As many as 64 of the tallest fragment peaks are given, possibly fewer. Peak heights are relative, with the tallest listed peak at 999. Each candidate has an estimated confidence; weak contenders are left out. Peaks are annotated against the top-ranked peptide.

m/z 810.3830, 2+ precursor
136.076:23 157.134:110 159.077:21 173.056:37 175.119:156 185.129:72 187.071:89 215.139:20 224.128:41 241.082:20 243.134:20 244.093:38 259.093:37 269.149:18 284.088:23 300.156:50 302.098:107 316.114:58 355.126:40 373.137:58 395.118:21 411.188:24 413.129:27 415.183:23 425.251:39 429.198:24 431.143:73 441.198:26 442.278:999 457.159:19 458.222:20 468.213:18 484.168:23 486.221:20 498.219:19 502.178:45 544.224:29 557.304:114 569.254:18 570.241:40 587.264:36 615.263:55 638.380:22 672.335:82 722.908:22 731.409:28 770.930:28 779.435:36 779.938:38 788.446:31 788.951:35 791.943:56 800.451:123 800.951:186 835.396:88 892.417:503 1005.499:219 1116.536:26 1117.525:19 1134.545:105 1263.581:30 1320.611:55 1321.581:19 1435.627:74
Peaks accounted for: 136.08 immonium Y, 157.13 a2, 159.08 int(AD-CO), 173.06 int(DG), 175.12 y1, 185.13 b2, 187.07 int(AD), 215.14 int(EL-CO), 241.08 int(EE-H2O), 243.13 int(EL), 244.09 int(ADG), 259.09 int(EE), 284.09 int(DGE-H2O), 300.16 b3, 302.10 int(DGE), 316.11 int(GEE), 373.14 int(ADGE), 425.25 y4-NH3, 429.20 int(GEEL), 431.14 int(DGEE), 442.28 y4, 458.22 a5, 468.21 b5-H2O, 486.22 b5, 557.30 y5, 587.26 a6, 615.26 b6, 672.34 y6, 835.40 y7, 892.42 y8, 1005.50 y9, 1116.54 y10-H2O, 1117.53 y10-NH3, 1134.55 y10, 1263.58 y11, 1320.61 y12, 1435.63 y13
Assignment: IADGEELGYDDPAVR
Estimated confidence: 0.99
Competing matches: none in contention
PTMs: none; Precursor mass error: +2.4 ppm; Cleavages seen: 11 of 14; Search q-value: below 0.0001; Species: Streptomyces peucetius; Order not fixed by the main ion series: I1-A2, P12-V14

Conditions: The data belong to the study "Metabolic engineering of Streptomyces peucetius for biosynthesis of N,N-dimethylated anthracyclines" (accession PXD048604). Sampled organism(s): Streptomyces peucetius subsp. caesius. For digestion, trypsin was used. Fragment spectra were generated by HCD and measured on Q Exactive HF.